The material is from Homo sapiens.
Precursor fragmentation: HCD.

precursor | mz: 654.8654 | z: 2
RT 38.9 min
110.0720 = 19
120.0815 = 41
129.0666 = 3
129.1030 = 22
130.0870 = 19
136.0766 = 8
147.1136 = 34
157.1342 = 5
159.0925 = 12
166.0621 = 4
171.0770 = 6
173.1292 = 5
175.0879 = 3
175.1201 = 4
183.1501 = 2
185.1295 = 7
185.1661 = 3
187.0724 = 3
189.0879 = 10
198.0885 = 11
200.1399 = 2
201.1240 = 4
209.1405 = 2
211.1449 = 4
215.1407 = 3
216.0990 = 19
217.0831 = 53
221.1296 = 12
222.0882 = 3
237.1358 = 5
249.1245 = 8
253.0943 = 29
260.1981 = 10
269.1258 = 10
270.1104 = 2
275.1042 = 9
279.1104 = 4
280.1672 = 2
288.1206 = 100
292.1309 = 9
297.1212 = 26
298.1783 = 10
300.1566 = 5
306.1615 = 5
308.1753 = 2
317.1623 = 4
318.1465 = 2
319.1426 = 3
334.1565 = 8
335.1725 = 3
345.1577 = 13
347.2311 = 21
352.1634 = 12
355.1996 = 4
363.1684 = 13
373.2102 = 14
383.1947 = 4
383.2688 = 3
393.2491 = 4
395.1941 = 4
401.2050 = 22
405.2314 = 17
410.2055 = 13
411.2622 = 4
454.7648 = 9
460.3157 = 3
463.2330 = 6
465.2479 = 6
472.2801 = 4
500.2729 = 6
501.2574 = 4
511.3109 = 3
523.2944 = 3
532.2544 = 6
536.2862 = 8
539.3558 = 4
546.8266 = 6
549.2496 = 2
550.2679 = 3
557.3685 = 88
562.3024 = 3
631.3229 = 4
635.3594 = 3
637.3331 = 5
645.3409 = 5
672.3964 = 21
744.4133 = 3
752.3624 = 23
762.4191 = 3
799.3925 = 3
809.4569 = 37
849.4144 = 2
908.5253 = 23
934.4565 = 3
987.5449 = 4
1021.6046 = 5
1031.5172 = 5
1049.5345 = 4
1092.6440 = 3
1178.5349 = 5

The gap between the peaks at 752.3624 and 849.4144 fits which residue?
The peaks are 97.0520 apart, matching proline (P) with residue mass 97.0528.

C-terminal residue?
It is lysine (K).

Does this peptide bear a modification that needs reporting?
The answer is no.

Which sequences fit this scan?
TDALVHDPLSLK
Estimated probability: 0.99

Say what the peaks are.
y(1) at 147.1136, y(2) at 260.1981, y(3) at 347.2311, y(4) at 460.3157, y(5) at 557.3685, y(6) at 672.3964, y(7) at 809.4569, y(7)++ at 405.2314, y(8) at 908.5253, y(8)++ at 454.7648, y(9) at 1021.6046, y(9)++ at 511.3109, y(10) at 1092.6440, y(10)++ at 546.8266, b(2) at 217.0831, b(3) at 288.1206, b(4) at 401.2050, b(5) at 500.2729, b(6) at 637.3331, b(7) at 752.3624, b(8) at 849.4144, b(10) at 1049.5345, y(1)-H2O at 129.1030, y(1)-NH3 at 130.0870, y(5)-H2O at 539.3558, b(3)-H2O at 270.1104, b(4)-H2O at 383.1947, b(10)-H2O at 1031.5172, a(2) at 189.0879, a(4) at 373.2102, a(5) at 472.2801, internal AL-CO at 157.1342, internal LS-CO at 173.1292, internal PL-CO at 183.1501, internal AL at 185.1295, internal DA at 187.0724, internal LS at 201.1240, internal VH-CO at 209.1405, internal PL at 211.1449, internal VH at 237.1358, internal HD at 253.0943, internal PLS-H2O at 280.1672, internal PLS at 298.1783, internal DAL at 300.1566, internal VHD at 352.1634, internal PLSL at 411.2622, internal HDPL at 463.2330, internal LVHD at 465.2479, imm H at 110.0720

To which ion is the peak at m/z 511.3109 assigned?
Ion: y(9)++. m/z: 511.3109. Corresponds to the last 9 residues (LVHDPLSLK), charge 2+.